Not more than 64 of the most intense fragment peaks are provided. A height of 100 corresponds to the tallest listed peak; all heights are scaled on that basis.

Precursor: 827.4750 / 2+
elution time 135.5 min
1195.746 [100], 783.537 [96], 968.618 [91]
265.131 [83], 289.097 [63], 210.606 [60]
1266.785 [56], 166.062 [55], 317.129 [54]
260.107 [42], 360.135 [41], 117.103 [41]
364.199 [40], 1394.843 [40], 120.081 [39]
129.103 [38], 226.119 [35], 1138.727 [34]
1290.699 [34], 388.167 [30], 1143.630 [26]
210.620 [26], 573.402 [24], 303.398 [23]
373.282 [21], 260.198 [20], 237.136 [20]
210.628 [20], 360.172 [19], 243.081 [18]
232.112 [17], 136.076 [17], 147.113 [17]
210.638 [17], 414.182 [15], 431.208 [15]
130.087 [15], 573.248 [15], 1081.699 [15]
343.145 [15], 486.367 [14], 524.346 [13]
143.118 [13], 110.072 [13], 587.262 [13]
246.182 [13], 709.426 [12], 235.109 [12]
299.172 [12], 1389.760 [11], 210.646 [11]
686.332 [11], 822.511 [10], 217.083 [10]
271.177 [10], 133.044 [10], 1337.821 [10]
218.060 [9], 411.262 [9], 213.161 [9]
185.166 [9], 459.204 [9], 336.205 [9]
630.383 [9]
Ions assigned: 129.10 y1-H2O; 130.09 y1-NH3; 133.04 Imm-C(cam); 147.11 y1; 218.06 internal C[Carbamidomethyl]G; 226.12 internal QP; 232.11 a2; 260.11 b2; 260.20 y2; 289.10 internal C[Carbamidomethyl]GA; 299.17 internal IGQ; 317.13 b3; 360.14 internal C[Carbamidomethyl]GAA; 360.17 a4; 373.28 y3; 388.17 b4; 411.26 internal PLSL; 431.21 a5; 459.20 b5; 486.37 y4; 524.35 internal PLSLL; 573.25 b7; 573.40 y5; 686.33 b8; 783.54 y7; 968.62 y9; 1081.70 y10; 1138.73 y11; 1195.75 y12; 1266.79 y13; 1337.82 y14; 1394.84 y15
ID: VC[Carbamidomethyl]GAAGGIGQPLSLLLK
Assignment confidence: near certain
Modifications: carbamidomethylation on C2
Chemical formula: C73H128N20O21S
Precursor neutral mass: 1652.935 Da
Order not shown by the fragments: V1-C2, G9-Q10, P11-L12

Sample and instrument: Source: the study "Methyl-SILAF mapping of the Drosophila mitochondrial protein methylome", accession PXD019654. The sample was obtained from Drosophila melanogaster. Digestion: trypsin. Note that fragmentation was by HCD.